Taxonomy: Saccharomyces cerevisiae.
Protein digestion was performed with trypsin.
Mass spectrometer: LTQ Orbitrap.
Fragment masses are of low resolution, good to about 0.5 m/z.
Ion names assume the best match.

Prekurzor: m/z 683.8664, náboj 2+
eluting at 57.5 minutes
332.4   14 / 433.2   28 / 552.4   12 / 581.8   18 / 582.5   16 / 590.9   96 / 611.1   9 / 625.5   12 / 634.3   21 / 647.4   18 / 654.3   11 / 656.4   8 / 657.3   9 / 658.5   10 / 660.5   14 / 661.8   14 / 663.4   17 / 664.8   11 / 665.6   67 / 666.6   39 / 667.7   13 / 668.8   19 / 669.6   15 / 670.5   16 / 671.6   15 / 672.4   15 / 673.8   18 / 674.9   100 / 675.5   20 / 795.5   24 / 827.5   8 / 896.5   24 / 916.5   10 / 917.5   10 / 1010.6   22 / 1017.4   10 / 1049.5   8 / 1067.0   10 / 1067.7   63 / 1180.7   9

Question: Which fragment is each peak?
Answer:
674.9  parent-H2O^2
590.9  y11^2
1067.7  y10
795.5  y7
896.5  y8
1010.6  y9
634.3  y12^2
663.4  y6-NH3
670.5  b7-NH3
552.4  y5
1180.7  y11
1049.5  y10-H2O

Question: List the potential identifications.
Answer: VSIGNTDQLTANK(+6.02) (near certain)

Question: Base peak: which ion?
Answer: Peak at m/z 674.9, assigned parent-H2O^2: the whole peptide after loss of water.